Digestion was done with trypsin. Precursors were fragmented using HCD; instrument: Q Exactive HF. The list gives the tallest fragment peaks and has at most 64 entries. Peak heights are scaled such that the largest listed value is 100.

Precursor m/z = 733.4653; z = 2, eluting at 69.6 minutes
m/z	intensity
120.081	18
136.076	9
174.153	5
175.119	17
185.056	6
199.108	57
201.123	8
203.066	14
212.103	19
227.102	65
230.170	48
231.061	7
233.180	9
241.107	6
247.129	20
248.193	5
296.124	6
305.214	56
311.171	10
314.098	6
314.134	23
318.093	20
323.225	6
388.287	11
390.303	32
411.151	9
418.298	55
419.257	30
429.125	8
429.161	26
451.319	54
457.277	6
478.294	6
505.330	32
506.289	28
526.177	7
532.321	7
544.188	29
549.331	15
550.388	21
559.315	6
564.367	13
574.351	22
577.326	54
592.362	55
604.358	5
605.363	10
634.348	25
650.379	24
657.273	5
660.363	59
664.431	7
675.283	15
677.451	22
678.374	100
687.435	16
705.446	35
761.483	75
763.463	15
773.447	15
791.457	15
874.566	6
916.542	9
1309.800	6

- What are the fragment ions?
  451.32 (y1); 550.39 (y2); 664.43 (y3); 761.48 (y4); 874.57 (y5); 418.30 (b1); 505.33 (b2); 592.36 (b3); 705.45 (b4); 916.54 (b6); 574.35 (b3-H2O); 687.44 (b4-H2O); 390.30 (a1); 564.37 (a3); 677.45 (a4); 311.17 (PNV internal); 305.21 (whole tag)

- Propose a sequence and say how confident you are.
  (+304.21)-ISSLPNVK(+304.21), very high, 99%

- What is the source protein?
  Glutathione S-transferase alpha-1 (Gsta1, P00502), residues 188 to 195; number of other genes with the same peptide: 3.

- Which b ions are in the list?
  b1, b2, b3, b4 and b6.

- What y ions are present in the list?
  y1, y2, y3, y4 and y5.

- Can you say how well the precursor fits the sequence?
  The calculated m/z comes out at 733.4653, for an error of 0.0 ppm.